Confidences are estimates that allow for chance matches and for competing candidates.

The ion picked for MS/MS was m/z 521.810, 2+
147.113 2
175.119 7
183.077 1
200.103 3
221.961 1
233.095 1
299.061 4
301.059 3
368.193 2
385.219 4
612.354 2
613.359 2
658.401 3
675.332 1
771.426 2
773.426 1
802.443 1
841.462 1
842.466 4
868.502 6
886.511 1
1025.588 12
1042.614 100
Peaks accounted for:
175.12,y1
368.19,b3-17
385.22,b3
658.40,y5
773.43,y6
868.50,b7
886.51,y7
1042.61,p
Rank 1: RLDIQNKR
Certainty: fairly confident
Monoisotopic mass: 1041.6043 Da; Matched intensity: 76%; Bond coverage: 4 of 7; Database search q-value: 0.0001; Protein match: Transcriptional regulator protein Pur-beta (Purb, O35295); Position in protein: 50-57; Organism: Mus musculus; Measured neutral mass: 1041.605 Da

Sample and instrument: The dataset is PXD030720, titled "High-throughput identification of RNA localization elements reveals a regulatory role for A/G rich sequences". Species sampled: Mus musculus. Sample details: material: RNA pull-down eluate from differentiated neuronal cell lysate; extract: desthiobiotinylated RNA affinity purification. Enzyme: trypsin. Data were collected on Q Exactive HF. Multiply charged fragments may be listed at their singly charged m/z, since the data were charge-deconvoluted.